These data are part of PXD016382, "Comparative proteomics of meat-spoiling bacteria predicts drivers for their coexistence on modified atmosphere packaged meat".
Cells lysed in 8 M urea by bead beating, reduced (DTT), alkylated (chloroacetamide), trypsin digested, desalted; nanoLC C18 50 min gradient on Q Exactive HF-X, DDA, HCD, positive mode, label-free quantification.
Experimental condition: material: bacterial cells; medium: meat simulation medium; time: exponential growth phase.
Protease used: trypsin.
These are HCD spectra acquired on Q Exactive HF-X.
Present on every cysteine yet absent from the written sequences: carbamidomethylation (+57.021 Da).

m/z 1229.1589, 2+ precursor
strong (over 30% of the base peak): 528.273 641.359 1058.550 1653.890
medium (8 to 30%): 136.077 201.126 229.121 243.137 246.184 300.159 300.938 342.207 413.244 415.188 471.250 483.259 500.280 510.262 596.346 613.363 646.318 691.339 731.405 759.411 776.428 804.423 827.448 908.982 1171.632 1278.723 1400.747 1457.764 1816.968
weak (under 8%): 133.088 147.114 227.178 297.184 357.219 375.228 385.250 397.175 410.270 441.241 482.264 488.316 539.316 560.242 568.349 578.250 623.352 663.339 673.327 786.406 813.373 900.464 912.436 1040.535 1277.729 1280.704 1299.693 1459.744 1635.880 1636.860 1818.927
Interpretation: DILEGIYPVGTQIPTENELEVK, probability 99%
Calculated monoisotopic mass: 2456.2686 Da
Matched intensity: 80%
Bonds covered: 16 of 21
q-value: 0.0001
Matched peaks:
ion	m/z
y1 +K	147.114
y2 +V	246.184
y3 +E	375.228
y4 +L	488.316
y6 +NE	731.405
y9 +PTE	1058.550
y10 +I	1171.632
y11 +Q	1299.693
y12 +T	1400.747
y13 +G	1457.764
y15 +PV	1653.890
y15²⁺	827.448
y16 +Y	1816.968
y16²⁺	908.982
b2 +DI	229.121
b3 +L	342.207
b4 +E	471.250
b5 +G	528.273
b6 +I	641.359
b7 +Y	804.423
y3-H2O	357.219
y9-H2O	1040.535
y15-H2O	1635.880
y15-NH3	1636.860
y16-NH3²⁺	900.464
b5-H2O	510.262
b6-H2O	623.352
b7-H2O	786.406
a2	201.126
a5	500.280
a6	613.363
a7	776.428
internal IL	227.178
internal LE	243.137
internal LEG	300.159
internal ILEG	413.244
internal IPTE	441.241
internal PVGTQ	483.259
internal PVGTQI	596.346
imm(Y)	136.077